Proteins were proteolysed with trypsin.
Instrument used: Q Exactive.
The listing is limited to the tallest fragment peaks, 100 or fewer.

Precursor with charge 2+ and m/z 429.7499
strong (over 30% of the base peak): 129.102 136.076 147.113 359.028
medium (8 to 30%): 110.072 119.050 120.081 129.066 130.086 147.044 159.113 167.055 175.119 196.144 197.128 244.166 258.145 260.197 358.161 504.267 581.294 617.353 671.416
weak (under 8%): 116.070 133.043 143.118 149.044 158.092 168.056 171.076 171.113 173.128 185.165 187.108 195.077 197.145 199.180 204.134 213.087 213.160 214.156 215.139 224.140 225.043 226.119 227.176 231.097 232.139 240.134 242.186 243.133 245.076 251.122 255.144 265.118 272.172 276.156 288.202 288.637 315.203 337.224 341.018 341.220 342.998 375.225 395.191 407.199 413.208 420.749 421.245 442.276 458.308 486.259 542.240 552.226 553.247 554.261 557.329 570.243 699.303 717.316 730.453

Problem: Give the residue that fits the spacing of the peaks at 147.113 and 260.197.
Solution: A residue mass of 113.084, that of leucine or isoleucine (L/I), matches the observed gap of 113.084.

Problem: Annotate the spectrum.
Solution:
129.102 y1-H2O
130.086 y1-NH3
147.113 y1
214.156 a2
224.140 b2-H2O
242.186 y2-H2O
260.197 y2
337.224 b3-H2O
375.225 y3
420.749 prec-H2O^2+
486.259 y4-H2O
504.267 y4
581.294 b5-H2O
617.353 y5

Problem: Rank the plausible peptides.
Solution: QIIEDLK
Match confidence: 99%
Could also be: none

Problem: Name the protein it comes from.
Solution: Purple acid phosphatase (LOC101267604, A0A3Q7GFN0), residues 318 to 324.

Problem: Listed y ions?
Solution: y1, y2, y3, y4 and y5.